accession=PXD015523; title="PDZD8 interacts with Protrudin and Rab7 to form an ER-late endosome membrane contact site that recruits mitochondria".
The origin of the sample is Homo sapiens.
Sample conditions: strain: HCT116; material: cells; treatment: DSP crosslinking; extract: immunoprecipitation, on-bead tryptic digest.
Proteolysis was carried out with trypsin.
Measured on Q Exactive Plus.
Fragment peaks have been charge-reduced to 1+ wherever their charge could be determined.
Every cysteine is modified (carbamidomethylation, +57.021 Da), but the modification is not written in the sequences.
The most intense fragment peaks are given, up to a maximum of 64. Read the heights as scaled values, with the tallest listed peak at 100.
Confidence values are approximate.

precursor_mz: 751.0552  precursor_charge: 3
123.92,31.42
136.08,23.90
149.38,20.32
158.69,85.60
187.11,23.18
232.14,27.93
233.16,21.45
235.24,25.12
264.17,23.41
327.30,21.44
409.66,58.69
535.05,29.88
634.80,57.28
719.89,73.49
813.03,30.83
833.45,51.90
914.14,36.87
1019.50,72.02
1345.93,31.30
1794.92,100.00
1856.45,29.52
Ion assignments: 719.89 = y13^2+ | 833.45 = y15^2+ | 1794.92 = y16 | 1019.50 = y18^2+
Proposed peptides:
1. VNGWEQVSPVSVDKVGTFFR [0.60]
Precursor neutral mass: 2250.144 Da